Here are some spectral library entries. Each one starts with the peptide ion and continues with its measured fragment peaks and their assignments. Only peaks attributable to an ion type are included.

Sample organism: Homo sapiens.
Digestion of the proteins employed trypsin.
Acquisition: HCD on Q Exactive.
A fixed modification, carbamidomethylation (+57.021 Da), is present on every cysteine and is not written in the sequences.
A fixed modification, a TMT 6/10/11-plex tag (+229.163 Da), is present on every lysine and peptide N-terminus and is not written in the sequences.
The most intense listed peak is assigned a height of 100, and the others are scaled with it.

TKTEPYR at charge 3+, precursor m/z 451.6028
136.076(12) Y immonium
158.092(26) y1-17
175.119(100) y1
230.170(98) whole tag
321.156(9) y2-17
331.218(8) b1
344.742(15) b2(2+)
386.259(12) b3-18(2+)
395.265(16) b3(2+)
418.207(16) y3-17
435.235(64) y3
459.786(98) b4(2+)
508.313(18) b5(2+)
511.796(5) y6(2+)
665.327(8) y5
Estimated probability: 0.99

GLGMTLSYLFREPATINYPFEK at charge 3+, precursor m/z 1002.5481
120.081(10) F immonium
136.076(19) Y immonium
169.097(7) int(PA)
217.134(10) int(PF-28)
230.170(100) whole tag
245.128(7) int(PF)
252.134(8) int(PAT-18)
259.197(8) a1
270.145(10) int(PAT)
287.191(31) b1
372.281(22) a2
376.276(66) y1
400.275(20) b2
457.297(22) b3
505.318(24) y2
560.343(9) a4
588.338(19) b4
652.389(9) y3
661.389(6) a5
689.386(22) b5
734.915(8) b11(2+)
735.414(9) b11(2+) M+1
749.440(92) y4
799.434(8) b12(2+)
802.471(13) b6
871.490(13) b7-18
883.479(6) b14(2+)
889.502(25) b7
912.501(26) y5
934.004(6) b15(2+)
996.538(6) precursor-18(3+)
1026.548(20) y6
1034.555(14) b8-18
1047.566(28) b17(2+)
1052.564(21) b8
1129.098(12) b18(2+)
1139.626(7) y7
1165.649(17) b9
1312.717(9) b10
1408.767(13) y10
1451.795(6) b11-17
1580.835(11) b12-17
Estimated probability: 0.99

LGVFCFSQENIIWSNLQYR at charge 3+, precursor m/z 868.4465
120.081(92) F immonium
133.043(10) C(cam) immonium
136.076(18) Y immonium
159.092(34) W immonium
175.119(39) y1
200.140(9) int(NI-28)
202.083(8) int(SN)
216.098(20) int(SQ)
228.134(10) int(NI)
230.170(71) whole tag
235.108(10) int(FS)
244.093(18) int(EN)
258.109(15) int(QE)
321.157(10) y2-17
343.255(18) b1
400.277(29) b2
471.350(25) a3
499.344(86) b3
579.325(17) y4
618.417(8) a4
646.413(72) b4
693.369(16) y5
778.451(23) a5
780.400(75) y6
806.443(100) b5
925.513(21) a6
953.514(48) b6
966.481(96) y7
1022.536(15) b7-18
1040.542(36) b7
1079.566(93) y8
1168.601(8) b8
1297.642(15) b9
1306.688(20) y10
1411.690(25) b10
Estimated probability: 0.99